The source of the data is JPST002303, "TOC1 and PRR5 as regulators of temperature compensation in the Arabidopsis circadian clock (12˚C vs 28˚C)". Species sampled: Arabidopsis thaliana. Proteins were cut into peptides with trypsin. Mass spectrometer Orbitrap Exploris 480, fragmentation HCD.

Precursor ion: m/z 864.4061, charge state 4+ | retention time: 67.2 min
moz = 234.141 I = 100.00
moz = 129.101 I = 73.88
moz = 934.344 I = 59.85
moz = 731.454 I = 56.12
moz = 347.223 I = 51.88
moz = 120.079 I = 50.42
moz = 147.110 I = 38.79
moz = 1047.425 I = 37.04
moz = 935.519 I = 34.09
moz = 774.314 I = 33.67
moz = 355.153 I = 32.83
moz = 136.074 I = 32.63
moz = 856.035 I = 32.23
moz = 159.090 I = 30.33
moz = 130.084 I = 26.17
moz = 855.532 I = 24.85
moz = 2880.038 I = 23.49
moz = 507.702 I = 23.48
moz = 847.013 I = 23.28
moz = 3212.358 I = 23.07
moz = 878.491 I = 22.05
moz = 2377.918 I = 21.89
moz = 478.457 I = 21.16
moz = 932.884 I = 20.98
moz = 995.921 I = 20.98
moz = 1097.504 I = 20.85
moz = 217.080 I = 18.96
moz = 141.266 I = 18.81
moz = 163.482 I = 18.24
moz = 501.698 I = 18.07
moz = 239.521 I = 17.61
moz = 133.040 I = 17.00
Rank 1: KEAENSDC(cam)LQGFQVC(cam)HSLGGGTGSGM(ox)GTLLISK [90%]
Formula: C142H232N42O52S3; Share of listed intensity explained: 58%; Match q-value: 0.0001
Peaks accounted for:
m/z 147.110: y1+ +K
m/z 234.141: y2+ +S
m/z 347.223: y3+ +I
m/z 731.454: y7+
m/z 878.491: y8+ +M(ox)
m/z 935.519: y9+ +G
m/z 774.314: b7+
m/z 934.344: b8+ +C(cam)
m/z 1047.425: b9+ +L
m/z 129.101: y1-H2O+
m/z 130.084: y1-NH3+
m/z 120.079: imm. F
m/z 133.040: imm. C(cam)